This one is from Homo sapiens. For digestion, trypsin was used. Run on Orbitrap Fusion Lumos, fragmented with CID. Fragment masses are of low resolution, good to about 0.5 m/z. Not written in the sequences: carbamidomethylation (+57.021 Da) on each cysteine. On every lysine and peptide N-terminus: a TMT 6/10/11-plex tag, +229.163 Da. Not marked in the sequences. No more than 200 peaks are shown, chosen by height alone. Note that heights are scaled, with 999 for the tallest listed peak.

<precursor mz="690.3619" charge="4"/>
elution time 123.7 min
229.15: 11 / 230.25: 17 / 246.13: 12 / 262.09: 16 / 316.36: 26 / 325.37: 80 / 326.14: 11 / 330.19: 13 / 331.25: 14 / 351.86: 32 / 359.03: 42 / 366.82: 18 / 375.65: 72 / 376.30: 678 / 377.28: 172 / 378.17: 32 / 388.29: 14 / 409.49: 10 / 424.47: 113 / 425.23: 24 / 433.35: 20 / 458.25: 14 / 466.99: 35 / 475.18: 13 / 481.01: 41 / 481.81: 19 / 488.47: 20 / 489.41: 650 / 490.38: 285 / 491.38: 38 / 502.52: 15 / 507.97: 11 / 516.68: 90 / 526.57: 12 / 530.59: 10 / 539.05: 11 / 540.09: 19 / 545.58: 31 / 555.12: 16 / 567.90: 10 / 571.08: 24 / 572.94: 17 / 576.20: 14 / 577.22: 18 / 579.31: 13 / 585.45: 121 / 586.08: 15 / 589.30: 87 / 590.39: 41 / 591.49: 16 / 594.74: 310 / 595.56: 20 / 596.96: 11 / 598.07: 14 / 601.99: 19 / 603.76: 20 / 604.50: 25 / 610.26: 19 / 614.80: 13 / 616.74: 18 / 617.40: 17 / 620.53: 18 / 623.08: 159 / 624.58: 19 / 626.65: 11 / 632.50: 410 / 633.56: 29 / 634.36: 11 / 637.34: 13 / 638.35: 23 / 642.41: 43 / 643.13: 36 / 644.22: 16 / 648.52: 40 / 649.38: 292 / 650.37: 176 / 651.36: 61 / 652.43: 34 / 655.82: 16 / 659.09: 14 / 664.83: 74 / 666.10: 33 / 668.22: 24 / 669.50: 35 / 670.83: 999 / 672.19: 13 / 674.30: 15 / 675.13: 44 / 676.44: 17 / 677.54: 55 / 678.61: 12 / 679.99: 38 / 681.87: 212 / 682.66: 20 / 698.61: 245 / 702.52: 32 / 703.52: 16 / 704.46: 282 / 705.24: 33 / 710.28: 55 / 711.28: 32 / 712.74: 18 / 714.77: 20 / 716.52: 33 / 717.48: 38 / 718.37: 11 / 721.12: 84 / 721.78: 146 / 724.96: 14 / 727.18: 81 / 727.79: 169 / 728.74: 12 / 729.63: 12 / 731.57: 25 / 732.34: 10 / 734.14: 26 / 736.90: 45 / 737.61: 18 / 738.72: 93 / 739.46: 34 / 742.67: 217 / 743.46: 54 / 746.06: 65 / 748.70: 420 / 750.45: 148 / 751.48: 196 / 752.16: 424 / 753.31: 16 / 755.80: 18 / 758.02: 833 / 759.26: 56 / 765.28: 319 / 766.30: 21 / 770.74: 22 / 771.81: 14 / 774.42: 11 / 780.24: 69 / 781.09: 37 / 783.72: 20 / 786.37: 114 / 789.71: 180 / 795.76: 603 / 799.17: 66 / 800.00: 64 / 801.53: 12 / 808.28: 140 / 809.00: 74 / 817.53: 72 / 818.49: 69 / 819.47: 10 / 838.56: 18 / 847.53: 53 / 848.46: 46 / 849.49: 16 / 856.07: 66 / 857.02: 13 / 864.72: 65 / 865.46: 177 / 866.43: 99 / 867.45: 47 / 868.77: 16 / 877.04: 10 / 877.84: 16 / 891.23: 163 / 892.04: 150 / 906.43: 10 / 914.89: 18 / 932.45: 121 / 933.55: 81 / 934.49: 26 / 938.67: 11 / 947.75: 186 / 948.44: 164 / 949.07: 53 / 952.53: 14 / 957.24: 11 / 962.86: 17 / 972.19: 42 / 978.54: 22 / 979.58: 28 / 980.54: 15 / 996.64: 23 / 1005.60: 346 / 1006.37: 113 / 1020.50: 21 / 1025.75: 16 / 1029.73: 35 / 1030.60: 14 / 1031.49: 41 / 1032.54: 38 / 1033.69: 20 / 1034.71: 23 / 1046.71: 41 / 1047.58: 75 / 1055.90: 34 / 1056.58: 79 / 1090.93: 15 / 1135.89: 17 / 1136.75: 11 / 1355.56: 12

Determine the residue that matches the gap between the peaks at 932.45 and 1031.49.
That is a gap of 99.04, so it matches valine (V) (residue mass 99.07).

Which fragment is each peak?
376.30 y1+, 489.41 y2+, 649.38 y3+, 750.45 y4+, 865.46 y5+, 978.54 y6+, 589.30 b4+, 932.45 b7+, 1031.49 b8+, 738.72 b12++, 891.23 b15++, 594.74 b15+++, 947.75 b16++, 670.83 b17+++, 808.28 y12++ or b14-H2O++, 377.28 y1+ isotope, 490.38 y2+ isotope, 590.39 b4+ isotope, 866.43 y5+ isotope, 933.55 b7+ isotope

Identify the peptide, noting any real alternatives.
SASNIDDVLGHHTGFLDTCLK
Confidence: confident

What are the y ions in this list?
y1, y2, y3, y4, y5 and y6.

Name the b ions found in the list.
b4, b7, b8, b12, b15, b16 and b17.